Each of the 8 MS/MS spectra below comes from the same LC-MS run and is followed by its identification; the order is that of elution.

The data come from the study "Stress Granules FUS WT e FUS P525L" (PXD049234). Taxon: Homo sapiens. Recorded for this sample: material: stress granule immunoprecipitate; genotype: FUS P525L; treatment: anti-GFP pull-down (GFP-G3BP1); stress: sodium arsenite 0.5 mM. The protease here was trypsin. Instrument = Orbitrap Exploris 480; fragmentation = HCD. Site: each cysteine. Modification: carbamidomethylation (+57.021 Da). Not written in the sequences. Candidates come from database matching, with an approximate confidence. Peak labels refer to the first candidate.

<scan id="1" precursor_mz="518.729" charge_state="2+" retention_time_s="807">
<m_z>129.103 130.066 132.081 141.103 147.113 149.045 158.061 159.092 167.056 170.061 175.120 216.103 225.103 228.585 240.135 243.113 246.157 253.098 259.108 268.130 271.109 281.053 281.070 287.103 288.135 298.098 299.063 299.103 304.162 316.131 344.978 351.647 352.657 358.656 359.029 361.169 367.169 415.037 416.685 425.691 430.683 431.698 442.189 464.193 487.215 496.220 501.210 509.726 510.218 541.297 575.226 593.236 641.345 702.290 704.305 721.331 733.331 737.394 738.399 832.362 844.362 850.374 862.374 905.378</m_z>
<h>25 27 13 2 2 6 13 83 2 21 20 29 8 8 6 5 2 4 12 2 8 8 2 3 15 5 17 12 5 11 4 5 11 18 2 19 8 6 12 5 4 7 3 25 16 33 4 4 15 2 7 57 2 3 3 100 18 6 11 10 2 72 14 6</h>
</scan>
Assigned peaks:
175.12,y1 +R
304.16,y2 +E
464.19,y3 +C
593.24,y4 +E
721.33,y5 +K
361.17,y5^2+
850.37,y6 +E
425.69,y6^2+
316.13,b2 +WE
575.23,y4-H2O
704.31,y5-NH3
352.66,y5-NH3^2+
832.36,y6-H2O
416.69,y6-H2O^2+
288.14,a2
509.73,prec-H2O^2+
510.22,prec-NH3^2+
159.09,imm(W)
Call: WEKECER, confident
Monoisotopic mass: 1035.4444 Da | Intensity explained: 53%

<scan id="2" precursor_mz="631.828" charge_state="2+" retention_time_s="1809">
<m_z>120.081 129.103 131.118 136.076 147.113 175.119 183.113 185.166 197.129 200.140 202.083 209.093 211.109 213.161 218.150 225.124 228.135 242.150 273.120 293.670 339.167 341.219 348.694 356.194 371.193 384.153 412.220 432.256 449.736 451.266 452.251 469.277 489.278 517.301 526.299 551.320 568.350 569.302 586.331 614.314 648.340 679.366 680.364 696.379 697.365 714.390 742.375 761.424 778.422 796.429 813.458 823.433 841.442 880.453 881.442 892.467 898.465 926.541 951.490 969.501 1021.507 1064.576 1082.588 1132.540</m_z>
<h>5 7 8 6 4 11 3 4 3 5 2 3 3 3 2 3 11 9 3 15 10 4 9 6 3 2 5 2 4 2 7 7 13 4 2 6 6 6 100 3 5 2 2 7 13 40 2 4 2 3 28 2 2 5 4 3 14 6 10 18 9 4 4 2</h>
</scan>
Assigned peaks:
147.11,y1 +K
218.15,y2 +A
517.30,y5 +GLE
648.34,y6 +M
761.42,y7 +L
892.47,y8 +M
1021.51,y9 +E
242.15,b2 +LQ
371.19,b3 +E
129.10,y1-H2O
200.14,y2-H2O
1132.54,y10-NH3
225.12,b2-NH3
Call: LQEMLMGLEAK, fairly confident
Monoisotopic mass: 1261.6410 Da | Intensity explained: 12%

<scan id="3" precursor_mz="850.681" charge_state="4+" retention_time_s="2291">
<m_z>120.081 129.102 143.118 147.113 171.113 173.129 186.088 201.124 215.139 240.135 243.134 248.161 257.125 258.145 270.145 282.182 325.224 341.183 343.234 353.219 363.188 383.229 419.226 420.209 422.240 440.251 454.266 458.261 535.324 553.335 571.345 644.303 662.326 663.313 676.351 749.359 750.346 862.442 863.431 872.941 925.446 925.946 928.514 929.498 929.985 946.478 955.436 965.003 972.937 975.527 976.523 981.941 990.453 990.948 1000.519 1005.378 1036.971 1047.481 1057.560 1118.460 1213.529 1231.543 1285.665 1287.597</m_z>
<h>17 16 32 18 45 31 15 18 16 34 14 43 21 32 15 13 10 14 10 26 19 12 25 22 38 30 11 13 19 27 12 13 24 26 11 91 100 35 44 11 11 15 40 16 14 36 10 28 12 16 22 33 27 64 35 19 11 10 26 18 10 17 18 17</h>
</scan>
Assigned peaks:
147.11,y1 +K
363.19,y3 +SE
676.35,y6 +LAE
872.94,y15^2+
965.00,y17^2+ +AL
1000.52,y18^2+ +A
243.13,b2 +LE
1287.60,b11
644.30,b11^2+
129.10,y1-H2O
258.15,y2-H2O
925.45,b8-NH3
215.14,a2
Call: LEAEKEELSEEIAALQQERDEGLLLAESEK, fairly confident
Monoisotopic mass: 3398.6941 Da | Intensity explained: 16%

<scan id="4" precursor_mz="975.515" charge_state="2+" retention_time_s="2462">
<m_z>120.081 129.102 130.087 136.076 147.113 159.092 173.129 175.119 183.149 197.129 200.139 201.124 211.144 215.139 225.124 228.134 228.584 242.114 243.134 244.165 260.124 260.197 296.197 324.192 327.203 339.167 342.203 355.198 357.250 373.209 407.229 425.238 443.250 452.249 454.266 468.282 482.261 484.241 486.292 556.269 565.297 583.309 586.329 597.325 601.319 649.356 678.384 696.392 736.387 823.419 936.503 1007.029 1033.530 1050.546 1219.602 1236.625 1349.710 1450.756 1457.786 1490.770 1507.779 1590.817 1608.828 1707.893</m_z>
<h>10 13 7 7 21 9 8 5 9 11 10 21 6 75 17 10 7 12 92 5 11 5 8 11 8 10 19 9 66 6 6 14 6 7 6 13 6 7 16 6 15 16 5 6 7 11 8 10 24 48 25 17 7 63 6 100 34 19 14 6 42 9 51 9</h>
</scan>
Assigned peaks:
147.11,y1 +K
260.20,y2 +L
357.25,y3 +P
486.29,y4 +E
649.36,y5 +Y
736.39,y6 +S
823.42,y7 +S
936.50,y8 +L
1050.55,y9 +N
1236.63,y10 +W
1349.71,y11 +L
1450.76,y12 +T
1507.78,y13 +G
1608.83,y14 +T
1707.89,y15 +V
243.13,b2 +EL
342.20,b3 +V
443.25,b4 +T
601.32,b6 +GT
129.10,y1-H2O
130.09,y1-NH3
468.28,y4-H2O
1219.60,y10-NH3
1590.82,y14-H2O
225.12,b2-H2O
324.19,b3-H2O
425.24,b4-H2O
482.26,b5-H2O
583.31,b6-H2O
696.39,b7-H2O
215.14,a2
173.13,int. VT-CO
183.15,int. PL-CO
200.14,int. NL-CO
201.12,int. VT
211.14,int. PL
228.13,int. NL
242.11,int. TGT-H2O
260.12,int. TGT
373.21,int. TGTL
136.08,imm(Y)
159.09,imm(W)
Call: ELVTGTLWNLSSYEPLK, confident
Monoisotopic mass: 1949.0146 Da | Intensity explained: 84%

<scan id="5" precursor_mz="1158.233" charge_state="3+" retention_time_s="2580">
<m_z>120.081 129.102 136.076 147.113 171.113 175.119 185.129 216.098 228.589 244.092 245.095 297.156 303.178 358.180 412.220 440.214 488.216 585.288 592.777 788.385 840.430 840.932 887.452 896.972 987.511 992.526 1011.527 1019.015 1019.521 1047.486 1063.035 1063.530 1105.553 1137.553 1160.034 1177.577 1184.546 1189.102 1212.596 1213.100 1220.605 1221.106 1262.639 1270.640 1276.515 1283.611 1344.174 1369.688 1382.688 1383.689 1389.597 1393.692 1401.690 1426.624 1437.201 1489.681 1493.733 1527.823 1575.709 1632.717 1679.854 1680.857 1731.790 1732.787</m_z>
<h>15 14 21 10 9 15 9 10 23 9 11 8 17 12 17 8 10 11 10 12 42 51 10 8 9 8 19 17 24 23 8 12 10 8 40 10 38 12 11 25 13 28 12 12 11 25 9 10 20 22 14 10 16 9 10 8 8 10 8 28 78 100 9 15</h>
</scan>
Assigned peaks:
175.12,y1 +R
303.18,y2 +Q
788.39,y6
887.45,y7 +V
1047.49,y8 +C
1184.55,y9 +H
592.78,y9^2+
1283.61,y10 +V
1382.69,y11 +V
1679.85,y14 +PSI
840.43,y14^2+
896.97,y15^2+ +I
1019.02,y17^2+ +PM(ox)
1220.61,y21^2+
171.11,b2 +IG
488.22,b5 +EGM
244.09,int. GEG
358.18,int. PM(ox)I
120.08,imm(F)
840.93,y14^2+ isotope
1019.52,y17^2+ isotope
1221.11,y21^2+ isotope
1383.69,y11 isotope
1680.86,y14 isotope
Call: IGEGMLADFVSQTSPM(ox)IPSIVVHCVNEIEQR, fairly confident
Monoisotopic mass: 3471.6836 Da | Intensity explained: 54%

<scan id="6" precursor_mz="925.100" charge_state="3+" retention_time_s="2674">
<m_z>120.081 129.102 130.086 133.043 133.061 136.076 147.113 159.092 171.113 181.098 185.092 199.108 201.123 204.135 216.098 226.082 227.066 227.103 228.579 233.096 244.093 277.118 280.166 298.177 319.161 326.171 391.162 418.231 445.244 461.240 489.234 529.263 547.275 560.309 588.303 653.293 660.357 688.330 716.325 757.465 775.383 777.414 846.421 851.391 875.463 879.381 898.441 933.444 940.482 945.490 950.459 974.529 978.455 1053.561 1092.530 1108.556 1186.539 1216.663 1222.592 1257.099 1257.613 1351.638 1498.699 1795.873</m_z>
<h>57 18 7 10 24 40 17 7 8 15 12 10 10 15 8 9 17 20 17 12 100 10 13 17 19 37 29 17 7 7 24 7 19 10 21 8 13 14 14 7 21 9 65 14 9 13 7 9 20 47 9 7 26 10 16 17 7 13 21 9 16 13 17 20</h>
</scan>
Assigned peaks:
147.11,y1 +K
777.41,y7
940.48,y8 +Y
1053.56,y9 +L
1092.53,y18^2+
1257.10,y21^2+ +TEV
1186.54,b10
129.10,y1-H2O
130.09,y1-NH3
201.12,y4-NH3^2+
233.10,a2
133.04,imm(C(cam))
136.08,imm(Y)
Call: EMTEVPRVEDLCCTLYDMLASIK, fairly confident
Monoisotopic mass: 2772.2842 Da | Intensity explained: 16%
Apparently also in the isolation window: DQFPEVYVPTVFENYVADIEVDGK/3 at m/z 925.11, with y2 204.14, b2 244.09, y3 319.16, b3 391.16, y4 418.23, y5 547.28, y6 660.36, b6 716.33, y7 775.38, y8 846.42, b7 879.38, y9 945.49, b8 978.46, y10 1108.56, y11 1222.59, y12 1351.64, y13 1498.70, y16 1795.87

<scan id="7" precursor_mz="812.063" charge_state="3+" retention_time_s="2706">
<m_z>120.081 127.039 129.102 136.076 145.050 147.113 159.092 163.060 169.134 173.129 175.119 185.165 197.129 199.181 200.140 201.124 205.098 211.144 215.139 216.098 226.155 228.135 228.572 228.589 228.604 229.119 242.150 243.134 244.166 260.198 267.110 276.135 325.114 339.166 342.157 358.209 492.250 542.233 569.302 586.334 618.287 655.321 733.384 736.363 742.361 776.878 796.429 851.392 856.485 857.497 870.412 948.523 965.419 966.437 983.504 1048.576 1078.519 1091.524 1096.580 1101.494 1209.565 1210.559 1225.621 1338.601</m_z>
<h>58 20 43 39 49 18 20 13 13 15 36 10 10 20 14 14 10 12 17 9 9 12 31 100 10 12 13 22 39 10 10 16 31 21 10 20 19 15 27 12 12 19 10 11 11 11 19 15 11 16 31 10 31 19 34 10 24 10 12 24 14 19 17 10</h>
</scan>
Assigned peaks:
147.11,y1 +K
244.17,y2 +P
358.21,y3 +N
736.36,y6 +SQY
851.39,y7 +D
1078.52,y9 +LN
1209.57,y10 +M
1338.60,y11 +E
342.16,b3 +GHF
542.23,b5 +AE
655.32,b6 +L
870.41,b8 +SQ
983.50,b9 +L
492.25,b9^2+
1096.58,b10 +L
1225.62,b11 +E
129.10,y1-H2O
226.16,y2-H2O
120.08,imm(F)
136.08,imm(Y)
1210.56,y10 isotope
Call: GHFAELSQLLEMLNDSQYNPK, confident
Monoisotopic mass: 2433.1635 Da | Intensity explained: 37%

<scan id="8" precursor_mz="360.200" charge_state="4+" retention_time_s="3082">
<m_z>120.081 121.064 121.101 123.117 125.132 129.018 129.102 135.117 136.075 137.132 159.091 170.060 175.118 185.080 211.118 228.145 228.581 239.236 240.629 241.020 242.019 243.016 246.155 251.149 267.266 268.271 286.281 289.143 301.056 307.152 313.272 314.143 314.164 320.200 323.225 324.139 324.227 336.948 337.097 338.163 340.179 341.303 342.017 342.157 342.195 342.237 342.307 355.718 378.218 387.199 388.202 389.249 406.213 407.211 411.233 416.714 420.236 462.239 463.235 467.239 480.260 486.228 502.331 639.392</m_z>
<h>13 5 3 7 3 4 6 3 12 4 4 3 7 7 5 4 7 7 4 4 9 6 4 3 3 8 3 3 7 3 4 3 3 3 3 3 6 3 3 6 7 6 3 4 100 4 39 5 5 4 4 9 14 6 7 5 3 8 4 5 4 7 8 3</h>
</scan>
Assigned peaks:
175.12,y1 +R
389.25,y3 +TL
502.33,y4 +I
639.39,y5 +H
320.20,y5^2+
355.72,y6^2+ +A
420.24,y7^2+ +E
228.15,b2 +AR
486.23,b4 +EE
411.23,y7-H2O^2+
211.12,b2-NH3
Call: AREEIEAHITLR, fairly confident
Monoisotopic mass: 1436.7736 Da | Intensity explained: 13%